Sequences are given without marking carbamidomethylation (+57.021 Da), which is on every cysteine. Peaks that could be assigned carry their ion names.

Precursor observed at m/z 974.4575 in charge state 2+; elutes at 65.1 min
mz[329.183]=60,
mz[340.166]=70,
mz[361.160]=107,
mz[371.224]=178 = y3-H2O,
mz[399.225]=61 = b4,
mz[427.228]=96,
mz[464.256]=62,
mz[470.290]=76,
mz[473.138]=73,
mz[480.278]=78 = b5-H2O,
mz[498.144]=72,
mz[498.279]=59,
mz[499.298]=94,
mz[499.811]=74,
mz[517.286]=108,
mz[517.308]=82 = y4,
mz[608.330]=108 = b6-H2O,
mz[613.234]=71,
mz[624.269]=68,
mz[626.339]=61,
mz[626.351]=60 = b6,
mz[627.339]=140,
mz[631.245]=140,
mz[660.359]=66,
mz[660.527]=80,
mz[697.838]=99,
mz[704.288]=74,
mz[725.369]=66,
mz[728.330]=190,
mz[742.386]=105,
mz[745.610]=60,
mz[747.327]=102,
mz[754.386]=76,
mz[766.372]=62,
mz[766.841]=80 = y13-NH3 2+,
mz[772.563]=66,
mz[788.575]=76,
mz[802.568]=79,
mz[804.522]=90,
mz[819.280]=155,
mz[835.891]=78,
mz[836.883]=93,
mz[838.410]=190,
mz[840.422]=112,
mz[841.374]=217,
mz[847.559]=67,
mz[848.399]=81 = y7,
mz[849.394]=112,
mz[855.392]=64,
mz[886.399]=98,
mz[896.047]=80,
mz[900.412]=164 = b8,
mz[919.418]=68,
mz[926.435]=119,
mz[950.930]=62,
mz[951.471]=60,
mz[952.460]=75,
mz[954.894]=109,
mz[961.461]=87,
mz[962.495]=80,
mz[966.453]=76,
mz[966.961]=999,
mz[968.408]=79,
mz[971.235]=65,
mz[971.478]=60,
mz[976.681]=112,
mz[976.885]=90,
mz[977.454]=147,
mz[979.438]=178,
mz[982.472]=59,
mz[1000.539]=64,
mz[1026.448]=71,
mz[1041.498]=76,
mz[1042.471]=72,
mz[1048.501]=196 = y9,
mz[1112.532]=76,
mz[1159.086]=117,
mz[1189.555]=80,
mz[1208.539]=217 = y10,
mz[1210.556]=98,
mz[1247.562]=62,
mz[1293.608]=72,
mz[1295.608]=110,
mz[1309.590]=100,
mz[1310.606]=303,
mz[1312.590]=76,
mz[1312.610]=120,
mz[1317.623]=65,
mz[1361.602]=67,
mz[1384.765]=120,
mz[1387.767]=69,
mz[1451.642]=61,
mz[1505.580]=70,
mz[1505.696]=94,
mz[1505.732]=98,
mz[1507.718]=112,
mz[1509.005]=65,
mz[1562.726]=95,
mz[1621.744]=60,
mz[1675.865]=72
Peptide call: LGDIVQNCSLEDSQIEK (75%)
Measured neutral mass: 1946.900 Da

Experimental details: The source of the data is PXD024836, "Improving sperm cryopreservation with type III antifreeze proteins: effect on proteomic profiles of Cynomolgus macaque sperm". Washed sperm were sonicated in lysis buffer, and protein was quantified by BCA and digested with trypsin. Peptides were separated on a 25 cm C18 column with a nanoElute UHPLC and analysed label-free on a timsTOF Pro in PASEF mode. Recorded for this sample: organism: Macaca fascicularis; material: sperm. The proteins had been digested by trypsin. Analysis was carried out on timsTOF Pro.